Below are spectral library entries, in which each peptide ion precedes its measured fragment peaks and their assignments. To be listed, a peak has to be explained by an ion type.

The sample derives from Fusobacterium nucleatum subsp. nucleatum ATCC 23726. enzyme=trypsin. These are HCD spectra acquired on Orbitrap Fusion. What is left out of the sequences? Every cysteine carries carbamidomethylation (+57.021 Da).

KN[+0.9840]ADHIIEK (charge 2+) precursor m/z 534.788
110.071 <0.08>[imm(H)] 129.102 <1.00>[y1-H2O] 130.086 <0.20>[y1-NH3] 147.113 <0.40>[y1] 226.119 <0.07>[b2-H2O] 227.104 <0.05>[b2-NH3] 244.129 <0.09>[b2] 258.145 <0.21>[y2-H2O] 276.156 <0.16>[y2] 324.131 <0.10>[int. ADH]
366.177 <0.06>[int. DHI] 389.241 <0.07>[y3] 437.216 <0.08>[int. ADHI] 439.158 <0.09>[int. N[+0.9840]ADH] 525.783 <0.05>[p-H2O^2] 567.254 <0.09>[b5] 639.385 <0.07>[y5] 680.337 <0.10>[b6] 754.411 <0.06>[y6] 793.425 <0.06>[b7]
825.446 <0.12>[y7] 922.464 <0.05>[b8] 940.473 <0.18>[y8]
How sure: secure

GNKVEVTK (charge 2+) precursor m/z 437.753
101.107 <0.04>[imm(K)] 102.055 <0.05>[imm(E)] 129.102 <1.00>[y1-H2O] 130.086 <0.33>[y1-NH3] 147.113 <0.38>[y1] 155.045 <0.08>[b2-NH3] 172.072 <0.07>[b2] 230.150 <0.12>[y2-H2O] 248.161 <0.32>[y2] 283.141 <0.14>[b3-NH3]
328.187 <0.04>[int. VEV] 347.229 <0.10>[y3] 357.214 <0.03>[int. KVE] 381.225 <0.03>[b4-H2O] 382.209 <0.07>[b4-NH3] 399.235 <0.05>[b4] 458.262 <0.06>[y4-H2O] 476.272 <0.11>[y4] 511.254 <0.04>[b5-NH3] 528.279 <0.04>[b5]
575.340 <0.12>[y5] 703.435 <0.03>[y6]
How sure: secure